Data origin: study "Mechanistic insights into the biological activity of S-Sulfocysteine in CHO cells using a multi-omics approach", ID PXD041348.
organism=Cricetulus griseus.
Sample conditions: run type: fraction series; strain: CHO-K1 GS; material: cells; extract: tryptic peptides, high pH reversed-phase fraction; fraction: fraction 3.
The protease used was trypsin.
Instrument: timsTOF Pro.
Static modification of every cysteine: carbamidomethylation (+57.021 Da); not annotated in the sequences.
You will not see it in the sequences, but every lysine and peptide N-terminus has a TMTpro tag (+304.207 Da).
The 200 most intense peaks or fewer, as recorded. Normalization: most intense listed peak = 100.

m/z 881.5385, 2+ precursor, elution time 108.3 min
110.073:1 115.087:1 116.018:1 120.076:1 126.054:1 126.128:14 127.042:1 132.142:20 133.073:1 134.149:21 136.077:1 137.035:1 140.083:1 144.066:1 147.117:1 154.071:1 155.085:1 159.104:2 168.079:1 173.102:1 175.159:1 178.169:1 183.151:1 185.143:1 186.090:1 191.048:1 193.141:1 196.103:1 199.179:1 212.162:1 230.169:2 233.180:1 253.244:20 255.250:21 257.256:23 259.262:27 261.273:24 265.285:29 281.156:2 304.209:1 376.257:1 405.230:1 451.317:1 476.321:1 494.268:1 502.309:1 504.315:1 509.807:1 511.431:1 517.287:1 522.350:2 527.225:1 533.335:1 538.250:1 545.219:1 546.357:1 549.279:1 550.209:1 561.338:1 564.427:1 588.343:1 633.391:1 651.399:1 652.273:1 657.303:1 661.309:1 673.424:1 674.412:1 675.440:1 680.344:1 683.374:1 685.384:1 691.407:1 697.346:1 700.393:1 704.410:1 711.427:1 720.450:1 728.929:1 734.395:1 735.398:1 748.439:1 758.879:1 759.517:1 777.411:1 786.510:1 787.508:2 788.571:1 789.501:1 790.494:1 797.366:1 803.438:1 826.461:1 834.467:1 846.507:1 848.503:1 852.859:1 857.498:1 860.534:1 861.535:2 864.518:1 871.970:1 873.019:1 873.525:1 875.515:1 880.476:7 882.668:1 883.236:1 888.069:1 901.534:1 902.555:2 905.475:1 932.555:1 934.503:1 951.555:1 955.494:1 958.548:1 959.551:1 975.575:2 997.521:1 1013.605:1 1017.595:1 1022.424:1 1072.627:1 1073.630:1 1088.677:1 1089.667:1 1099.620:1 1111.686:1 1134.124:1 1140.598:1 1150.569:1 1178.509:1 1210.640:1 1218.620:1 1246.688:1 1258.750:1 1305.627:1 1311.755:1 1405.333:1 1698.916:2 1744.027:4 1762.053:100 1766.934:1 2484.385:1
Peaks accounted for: y1 (451.317); y2 (522.350); y3 (651.399); y5 (861.535); y6 (975.575); y7 (1088.677); y9 (1258.750); b1 (376.257); b2 (504.315); b3 (561.338); b4 (674.412); b5 (787.508); b6 (901.534); b8 (1111.686); b10 (1311.755); y3-H2O (633.391); y6-NH3 (958.548); a2 (476.321); a3 (533.335); precursor-NH3²⁺ (873.019); precursor (1762.053); reporter ion (126.128); reporter ion (132.142); reporter ion (134.149); precursor-NH3²⁺ isotope (873.525); y6-NH3 isotope (959.551)
Candidate sequences:
#1 AQGIINPIEAK 0.90
PTMs: only the fixed ones; Formula: C67[13C]14H138N16[15N]4O22; Monoisotopic mass: 1761.0646 Da; Error: -1.2 ppm; Matched intensity: 45%; Source protein: Tuftelin-interacting protein 11 (Tfip11, G3HTC0); Protein positions: 172-182; Taxon: Cricetulus griseus; Precursor neutral mass: 1761.062 Da; Termini: one end was not made by the enzyme